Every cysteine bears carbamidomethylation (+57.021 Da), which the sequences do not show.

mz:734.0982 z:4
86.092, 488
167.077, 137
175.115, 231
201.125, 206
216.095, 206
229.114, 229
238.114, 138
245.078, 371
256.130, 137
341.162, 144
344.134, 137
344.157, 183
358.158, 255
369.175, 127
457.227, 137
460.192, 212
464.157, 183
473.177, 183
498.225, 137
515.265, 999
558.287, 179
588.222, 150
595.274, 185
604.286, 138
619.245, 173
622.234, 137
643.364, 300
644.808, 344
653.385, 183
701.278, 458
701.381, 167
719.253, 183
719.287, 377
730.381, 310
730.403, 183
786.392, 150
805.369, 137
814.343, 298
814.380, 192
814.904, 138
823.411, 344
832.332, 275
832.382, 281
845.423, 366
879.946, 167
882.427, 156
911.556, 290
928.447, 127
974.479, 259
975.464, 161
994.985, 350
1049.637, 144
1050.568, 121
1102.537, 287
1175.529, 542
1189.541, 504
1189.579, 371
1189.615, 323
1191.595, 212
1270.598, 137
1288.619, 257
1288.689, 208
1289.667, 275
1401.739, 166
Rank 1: PSASCDTLLDDIEDIVSQEDSKPQDR (0.90)
Mass error: +13.4 ppm | Backbone bonds with an ion: 9 of 25 | Observed mass: 2932.364 Da | Residues the ladder does not order: P1-A3, S4-T7, L8-D11, I12-I15, S17-E19, P23-R26
Matched peaks: y(4) (515.265) | y(5) (643.364) | y(6) (730.381) | y(7) (845.423) | y(10) (1189.541) | y(10)²⁺ (595.274) | y(11) (1288.619) | y(11)²⁺ (644.808) | y(15)²⁺ (879.946) | b(3) (256.130) | b(7) (719.253) | y(4)-NH3 (498.225) | y(11)-H2O (1270.598) | y(14)-H2O²⁺ (814.380) | y(16)-H2O²⁺ (928.447) | b(8)-H2O (814.343)

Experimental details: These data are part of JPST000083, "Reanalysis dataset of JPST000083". Organism(s): Homo sapiens. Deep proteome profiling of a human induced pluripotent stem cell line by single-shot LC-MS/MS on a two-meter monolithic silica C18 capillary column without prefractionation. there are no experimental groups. Conditions of this sample: strain: 414C2 induced pluripotent stem cell line; material: cells. The proteins had been digested by trypsin. The data come from TripleTOF 5600.